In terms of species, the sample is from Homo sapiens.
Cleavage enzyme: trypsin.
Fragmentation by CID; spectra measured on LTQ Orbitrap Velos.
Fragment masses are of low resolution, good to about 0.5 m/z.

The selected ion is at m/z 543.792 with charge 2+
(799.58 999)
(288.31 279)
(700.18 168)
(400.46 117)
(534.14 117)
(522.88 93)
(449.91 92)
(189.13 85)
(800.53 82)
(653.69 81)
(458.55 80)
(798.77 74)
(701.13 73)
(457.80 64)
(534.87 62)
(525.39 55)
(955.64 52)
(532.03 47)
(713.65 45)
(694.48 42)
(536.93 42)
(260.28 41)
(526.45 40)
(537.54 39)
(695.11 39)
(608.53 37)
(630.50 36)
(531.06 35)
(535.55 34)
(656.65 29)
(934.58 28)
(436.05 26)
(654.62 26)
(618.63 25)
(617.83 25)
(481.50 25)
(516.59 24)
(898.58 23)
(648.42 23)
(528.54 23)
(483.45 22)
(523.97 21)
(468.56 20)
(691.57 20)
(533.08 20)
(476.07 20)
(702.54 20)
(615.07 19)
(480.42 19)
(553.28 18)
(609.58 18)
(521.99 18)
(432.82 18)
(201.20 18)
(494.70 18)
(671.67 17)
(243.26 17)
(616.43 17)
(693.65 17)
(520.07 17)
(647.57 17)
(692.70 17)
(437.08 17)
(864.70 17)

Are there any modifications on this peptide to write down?
Yes. Modification(s): carbamidomethylation on C6 and a heavy SILAC label on K9.

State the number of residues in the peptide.
Peptide length = 9 residues.

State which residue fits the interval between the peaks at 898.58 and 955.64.
The peaks are 57.06 apart, matching glycine (G) with residue mass 57.02.

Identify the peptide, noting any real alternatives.
MGVPYC(+57.02)IIK(+6.02) - high, 98%

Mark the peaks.
b2 (189.13) | a3 (260.28) | b3 (288.31) | y6++ (400.46) | y7++ (449.91) | y5 (702.54) | y6 (799.58) | y6 iso1 (800.53) | y7 (898.58) | b8 (934.58) | y8 (955.64)

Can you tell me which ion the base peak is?
What appears at m/z 799.58 is y6, namely the last 6 residues (PYCIIK), charge 1+.

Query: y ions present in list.
y5, y6, y7 and y8.

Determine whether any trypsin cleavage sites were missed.
None.